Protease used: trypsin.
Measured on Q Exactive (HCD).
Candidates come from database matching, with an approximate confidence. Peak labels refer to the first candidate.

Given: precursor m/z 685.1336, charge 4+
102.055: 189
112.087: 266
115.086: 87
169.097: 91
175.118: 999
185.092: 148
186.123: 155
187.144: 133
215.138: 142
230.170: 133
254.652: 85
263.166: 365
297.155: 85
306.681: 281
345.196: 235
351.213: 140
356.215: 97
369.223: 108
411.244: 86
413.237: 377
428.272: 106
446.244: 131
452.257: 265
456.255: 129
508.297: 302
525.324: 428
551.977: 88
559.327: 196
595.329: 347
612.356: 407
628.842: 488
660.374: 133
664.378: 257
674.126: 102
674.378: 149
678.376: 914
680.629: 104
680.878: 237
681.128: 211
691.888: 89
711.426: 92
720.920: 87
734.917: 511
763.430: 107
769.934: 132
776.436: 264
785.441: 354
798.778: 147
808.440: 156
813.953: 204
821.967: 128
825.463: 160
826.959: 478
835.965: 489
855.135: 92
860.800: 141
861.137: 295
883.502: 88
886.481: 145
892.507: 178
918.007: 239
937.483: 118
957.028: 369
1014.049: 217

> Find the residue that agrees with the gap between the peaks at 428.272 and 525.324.
Taking the difference yields 97.052, in agreement with proline (P), residue mass 97.053.

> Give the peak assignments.
ion	m/z
y1 +R	175.118
y3 +PR	428.272
y4 +P	525.324
y4++	263.166
y5 +S	612.356
y5++	306.681
y6 +V	711.426
y6++	356.215
y7 +N	825.463
y7++	413.237
y12++	691.888
y14++ +GV	769.934
y17++ +PAQ	918.007
y18+++ +R	664.378
b1 +[TMT6plex]-D	345.196
b2 +T	446.244
b3 +L	559.327
b4 +T	660.374
b6++ +SR	452.257
b10++	628.842
b11++ +V	678.376
b12++ +I	734.917
b13++ +T	785.441
b14++ +T	835.965
b15++ +L	892.507
b16++ +E	957.028
b17++ +N	1014.049
b22+++	855.135
y3-NH3	411.244
y4-NH3	508.297
y4-NH3++	254.652
y5-NH3	595.329
y7-NH3	808.440
y8-NH3	937.483
b6-NH3	886.481
b13-H2O++	776.436
b14-H2O++	826.959
b15-H2O++	883.502
precursor-H2O++++	680.629
precursor-NH3++++	680.878
PA internal	169.097
SP internal	185.092
TL-CO internal	187.144
TL internal	215.138
PAQ internal	297.155
PPR internal	351.213
imm(E)	102.055
imm(R-NH3)	112.087
cleaved tag	230.170
precursor-NH3++++ M+1	681.128

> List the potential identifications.
[TMT6plex]-DTLTSRPAQGVITTLENVSPPRR - confident

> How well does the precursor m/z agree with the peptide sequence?
Computed m/z 685.1344, giving -1.2 ppm error.

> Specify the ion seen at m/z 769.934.
For m/z 769.934, the assignment is y14++: the last 14 residues (GVITTLENVSPPRR), charge 2+.

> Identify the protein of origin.
Fibronectin (Fn1, P11276), residues 1887 to 1909.